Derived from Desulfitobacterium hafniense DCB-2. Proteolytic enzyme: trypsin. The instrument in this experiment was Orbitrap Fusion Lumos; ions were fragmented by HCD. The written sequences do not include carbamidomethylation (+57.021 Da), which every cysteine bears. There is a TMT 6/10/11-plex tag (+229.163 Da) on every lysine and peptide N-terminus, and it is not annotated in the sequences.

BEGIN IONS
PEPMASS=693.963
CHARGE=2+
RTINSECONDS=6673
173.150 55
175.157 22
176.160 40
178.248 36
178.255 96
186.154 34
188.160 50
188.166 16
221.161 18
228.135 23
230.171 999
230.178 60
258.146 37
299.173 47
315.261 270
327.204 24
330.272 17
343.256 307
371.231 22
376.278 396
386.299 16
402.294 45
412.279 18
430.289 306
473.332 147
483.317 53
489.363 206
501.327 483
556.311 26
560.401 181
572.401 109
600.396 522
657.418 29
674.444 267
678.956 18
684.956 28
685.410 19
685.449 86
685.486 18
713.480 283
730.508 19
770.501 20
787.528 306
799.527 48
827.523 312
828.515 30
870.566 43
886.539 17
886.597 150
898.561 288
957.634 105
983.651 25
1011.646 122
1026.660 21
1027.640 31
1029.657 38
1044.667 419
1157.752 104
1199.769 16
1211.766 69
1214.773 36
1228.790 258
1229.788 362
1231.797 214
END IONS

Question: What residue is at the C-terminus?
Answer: It is lysine (K).

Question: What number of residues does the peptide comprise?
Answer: It contains 9 residues.

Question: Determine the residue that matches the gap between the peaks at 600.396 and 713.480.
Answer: It works out to 113.084, which fits leucine or isoleucine (L/I) (residue mass 113.084).

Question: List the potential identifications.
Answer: ISAVLNALK - 99%

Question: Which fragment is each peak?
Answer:
ion	m/z
cleaved tag	230.171
b4	600.396
b3	501.327
y8	1044.667
y1	376.278
b6	827.523
b1	343.256
y5	787.528
b2	430.289
b7	898.561
b5	713.480
a1	315.261
y4	674.444
y2	489.363
y3	560.401
y6	886.597
a3	473.332
b8	1011.646
a4	572.401
y7	957.634
prec-NH3++	685.449
b3-H2O	483.317
a6	799.527
LNA internal	299.173
a2	402.294
a7	870.566
SAV internal	258.146
y8-NH3	1027.640
y4-NH3	657.418
prec-H2O++	684.956
a8	983.651
VLN internal	327.204
LN internal	228.135
SAVL internal	371.231
y8-H2O	1026.660
y5-NH3	770.501
b2-H2O	412.279
a5	685.486

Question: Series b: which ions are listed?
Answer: b1, b2, b3, b4, b5, b6, b7 and b8.

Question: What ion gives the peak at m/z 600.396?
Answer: The ion b4 accounts for m/z 600.396: the first 4 residues (ISAV), charge 1+.

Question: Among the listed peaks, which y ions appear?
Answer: y1, y2, y3, y4, y5, y6, y7 and y8.

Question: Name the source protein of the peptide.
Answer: Arsenical resistance operon trans-acting repressor ArsD (Dhaf_1190, B8G133), residues 29 to 37.